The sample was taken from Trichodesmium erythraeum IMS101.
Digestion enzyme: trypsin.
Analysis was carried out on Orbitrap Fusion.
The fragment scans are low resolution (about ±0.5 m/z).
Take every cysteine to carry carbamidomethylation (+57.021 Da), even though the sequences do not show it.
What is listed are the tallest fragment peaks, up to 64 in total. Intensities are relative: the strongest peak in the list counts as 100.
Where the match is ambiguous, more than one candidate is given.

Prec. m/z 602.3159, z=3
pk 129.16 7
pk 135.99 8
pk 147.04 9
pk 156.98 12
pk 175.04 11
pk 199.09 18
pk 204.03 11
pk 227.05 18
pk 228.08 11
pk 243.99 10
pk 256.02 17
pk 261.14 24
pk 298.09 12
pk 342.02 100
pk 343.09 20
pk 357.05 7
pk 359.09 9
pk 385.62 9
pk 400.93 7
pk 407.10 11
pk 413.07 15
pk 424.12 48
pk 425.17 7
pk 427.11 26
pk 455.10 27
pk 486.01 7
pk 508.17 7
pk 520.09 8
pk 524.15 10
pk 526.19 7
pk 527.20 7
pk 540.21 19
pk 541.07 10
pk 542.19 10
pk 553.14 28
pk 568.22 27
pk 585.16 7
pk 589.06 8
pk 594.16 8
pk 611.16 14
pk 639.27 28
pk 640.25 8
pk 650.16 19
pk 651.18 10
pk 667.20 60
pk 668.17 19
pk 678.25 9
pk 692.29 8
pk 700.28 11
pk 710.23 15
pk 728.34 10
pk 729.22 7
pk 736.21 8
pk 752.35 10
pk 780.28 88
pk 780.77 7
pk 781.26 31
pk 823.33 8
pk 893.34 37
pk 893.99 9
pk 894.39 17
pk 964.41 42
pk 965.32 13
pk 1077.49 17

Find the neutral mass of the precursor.
It is 1803.926 Da, since (m/z − 1.00728) × 3 gives that value.

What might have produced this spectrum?
SSVPEDLLAIINEYGGK (99%)

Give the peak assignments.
{"immonium Y": 135.99, "y1": 147.04, "b2-H2O": 156.98, "b2": 175.04, "y2": 204.03, "y3-NH3": 243.99, "b3-H2O": 256.02, "y3": 261.14, "y4-NH3": 407.10, "y4": 424.12, "y4 13C": 425.17, "y5": 553.14, "y6-NH3": 650.16, "y6-NH3 13C": 651.18, "y6": 667.20, "y6 13C": 668.17, "a7": 700.28, "b7-H2O": 710.23, "b7": 728.34, "y7": 780.28, "b8-H2O": 823.33, "y8": 893.34, "y9": 964.41, "y9 13C": 965.32, "y10": 1077.49}

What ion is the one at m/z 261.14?
The ion at m/z 261.14 is y3, corresponding to the last 3 residues (GGK), charge 1+.